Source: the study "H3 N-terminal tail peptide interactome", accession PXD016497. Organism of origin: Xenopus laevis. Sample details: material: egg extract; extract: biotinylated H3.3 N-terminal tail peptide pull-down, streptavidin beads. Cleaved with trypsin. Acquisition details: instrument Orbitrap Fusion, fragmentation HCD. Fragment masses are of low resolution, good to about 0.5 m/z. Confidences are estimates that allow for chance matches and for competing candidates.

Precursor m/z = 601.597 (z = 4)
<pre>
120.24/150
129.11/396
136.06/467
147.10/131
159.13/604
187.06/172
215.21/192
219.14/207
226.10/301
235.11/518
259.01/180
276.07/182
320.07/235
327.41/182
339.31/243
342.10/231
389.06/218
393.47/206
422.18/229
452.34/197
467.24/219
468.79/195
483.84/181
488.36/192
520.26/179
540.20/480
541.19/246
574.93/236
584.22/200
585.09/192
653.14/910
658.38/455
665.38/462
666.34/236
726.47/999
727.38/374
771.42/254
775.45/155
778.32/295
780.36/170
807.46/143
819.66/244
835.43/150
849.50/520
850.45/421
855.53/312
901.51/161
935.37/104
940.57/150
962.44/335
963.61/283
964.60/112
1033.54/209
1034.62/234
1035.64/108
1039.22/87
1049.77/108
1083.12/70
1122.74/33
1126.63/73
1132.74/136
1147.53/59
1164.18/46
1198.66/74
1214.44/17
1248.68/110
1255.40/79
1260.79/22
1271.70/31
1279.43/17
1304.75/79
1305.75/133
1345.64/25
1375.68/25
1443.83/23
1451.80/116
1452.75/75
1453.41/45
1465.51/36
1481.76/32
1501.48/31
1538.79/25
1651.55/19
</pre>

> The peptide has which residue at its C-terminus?
Lysine, symbol K.

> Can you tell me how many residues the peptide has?
Its length is 23 residues.

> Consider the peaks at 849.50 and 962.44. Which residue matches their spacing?
The residue matching the gap of 112.94 is leucine or isoleucine (L/I), residue mass 113.08.

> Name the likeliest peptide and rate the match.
{"SVKPQILSVFGDVALAIGGEFKK": "99%"}

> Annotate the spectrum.
129.11 y1-H2O | 147.10 y1 | 159.13 a2 | 187.06 b2 | 276.07 y4 2+ | 327.41 b6 2+ | 422.18 y3 | 540.20 b5 | 653.14 y13 2+ or b6 | 665.38 y6 | 666.34 y6 M+1 | 726.47 y14 2+ | 778.32 y7 | 819.66 y16 2+ | 835.43 b8-H2O | 849.50 y8 | 935.37 b9-NH3 | 962.44 y9 | 1033.54 y10 | 1132.74 y11 | 1271.70 b12 | 1304.75 y13 | 1451.80 y14 | 1452.75 y14 M+1

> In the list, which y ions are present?
y1, y3, y4, y6, y7, y8, y9, y10, y11, y13, y14 and y16.

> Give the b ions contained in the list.
b2, b5, b6 and b12.

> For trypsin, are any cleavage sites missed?
1 skipped, after K22.